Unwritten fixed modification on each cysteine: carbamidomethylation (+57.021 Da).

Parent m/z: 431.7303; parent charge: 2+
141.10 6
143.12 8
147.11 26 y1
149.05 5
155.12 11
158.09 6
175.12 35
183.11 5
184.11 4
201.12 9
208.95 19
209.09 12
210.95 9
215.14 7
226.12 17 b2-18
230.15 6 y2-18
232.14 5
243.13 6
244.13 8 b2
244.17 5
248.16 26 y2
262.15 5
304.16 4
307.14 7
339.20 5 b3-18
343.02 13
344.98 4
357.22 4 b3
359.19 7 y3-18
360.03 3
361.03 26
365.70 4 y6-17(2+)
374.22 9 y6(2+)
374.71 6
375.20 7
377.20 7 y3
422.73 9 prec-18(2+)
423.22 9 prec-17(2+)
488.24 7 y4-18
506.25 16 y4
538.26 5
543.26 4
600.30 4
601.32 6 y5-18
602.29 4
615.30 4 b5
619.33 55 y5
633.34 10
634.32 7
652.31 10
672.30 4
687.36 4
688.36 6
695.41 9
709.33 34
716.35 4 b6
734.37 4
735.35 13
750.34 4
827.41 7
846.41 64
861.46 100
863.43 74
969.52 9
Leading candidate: DKLEETK
Conf.: confident
Alternatives: none found
Chemical formula: C36H63N9O15 | Calculated monoisotopic mass: 861.4444 Da | Mass error: +2.0 ppm | Intensity explained: 28% | Taxon: Homo sapiens | Residues whose order the peaks leave open: none

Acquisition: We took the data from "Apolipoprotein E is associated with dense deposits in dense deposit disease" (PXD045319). Source organism: Homo sapiens. Proteins were digested with trypsin.